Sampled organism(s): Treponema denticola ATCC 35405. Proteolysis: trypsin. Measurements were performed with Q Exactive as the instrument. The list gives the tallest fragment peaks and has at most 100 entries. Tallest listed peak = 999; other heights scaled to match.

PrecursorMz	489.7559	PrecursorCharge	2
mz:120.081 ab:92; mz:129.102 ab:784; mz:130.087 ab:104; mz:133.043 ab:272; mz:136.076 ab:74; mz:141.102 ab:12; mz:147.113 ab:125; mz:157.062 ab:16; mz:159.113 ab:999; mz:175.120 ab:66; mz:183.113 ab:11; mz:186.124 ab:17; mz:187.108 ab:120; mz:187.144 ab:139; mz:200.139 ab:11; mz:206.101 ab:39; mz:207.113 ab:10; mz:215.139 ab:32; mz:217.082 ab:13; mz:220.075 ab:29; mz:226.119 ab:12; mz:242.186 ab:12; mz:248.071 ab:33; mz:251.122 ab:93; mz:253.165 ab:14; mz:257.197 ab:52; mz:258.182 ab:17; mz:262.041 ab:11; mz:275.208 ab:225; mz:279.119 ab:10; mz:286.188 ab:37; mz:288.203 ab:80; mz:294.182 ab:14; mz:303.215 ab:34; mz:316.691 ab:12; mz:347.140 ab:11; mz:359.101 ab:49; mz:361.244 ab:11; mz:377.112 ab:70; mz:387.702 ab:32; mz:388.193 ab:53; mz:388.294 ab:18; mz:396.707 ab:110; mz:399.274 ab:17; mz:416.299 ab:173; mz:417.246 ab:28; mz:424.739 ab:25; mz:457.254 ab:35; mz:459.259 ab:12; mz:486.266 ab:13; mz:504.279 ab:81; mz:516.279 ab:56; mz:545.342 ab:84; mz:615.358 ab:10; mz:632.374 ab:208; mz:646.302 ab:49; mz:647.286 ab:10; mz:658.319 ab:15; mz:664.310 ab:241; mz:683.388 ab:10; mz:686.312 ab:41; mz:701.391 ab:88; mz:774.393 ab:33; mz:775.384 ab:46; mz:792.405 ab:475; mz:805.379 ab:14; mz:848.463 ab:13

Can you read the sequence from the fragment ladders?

In neutral form, the 2+ precursor at m/z 489.7559 has a mass of 977.497 Da.

In the y series, reading runs from the C-terminus and begins at water plus a proton (19.018):
y1 147.113: +128.095 = K
y2 303.215: +156.102 = R
y3 416.299: +113.084 = L/I
y4 545.342: +129.043 = E
y5 632.374: +87.032 = S
y6 792.405: +160.031 = C(+57.02)
From the final y ion to the whole peptide (MH+): 186.10 = maybe S + V; order not shown

In the b series, reading runs from the N-terminus and begins at a proton (1.007):
b2 187.108: +186.101 = maybe S + V; order not shown
b3 347.140: +160.032 = C(+57.02)

These steps get as far as <186.101>C(+57.02)SELRK, leaving the gaps open. Any L could be I.

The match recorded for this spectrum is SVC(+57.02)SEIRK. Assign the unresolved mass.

- SV: calculated 186.100, observed 186.101
Peptide mass: 977.496 Da (calculated).

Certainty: 99%
Fragment matches:
| m/z | ion |
|---|---|
| 147.11 | y1 |
| 303.22 | y2 |
| 416.30 | y3 |
| 545.34 | y4 |
| 632.37 | y5 |
| 316.69 | y5²⁺ |
| 792.41 | y6 |
| 396.71 | y6²⁺ |
| 187.11 | b2 |
| 347.14 | b3 |
| 129.10 | y1-H2O |
| 130.09 | y1-NH3 |
| 286.19 | y2-NH3 |
| 399.27 | y3-NH3 |
| 774.39 | y6-H2O |
| 775.38 | y6-NH3 |
| 387.70 | y6-H2O²⁺ |
| 388.19 | y6-NH3²⁺ |
| 159.11 | a2 |
| 217.08 | int SE |
| 220.08 | int C(+57.02)S-CO |
| 248.07 | int C(+57.02)S |
| 359.10 | int C(+57.02)SE-H2O |
| 377.11 | int C(+57.02)SE |
| 486.27 | int SEIR |
| 133.04 | imm C(cam) |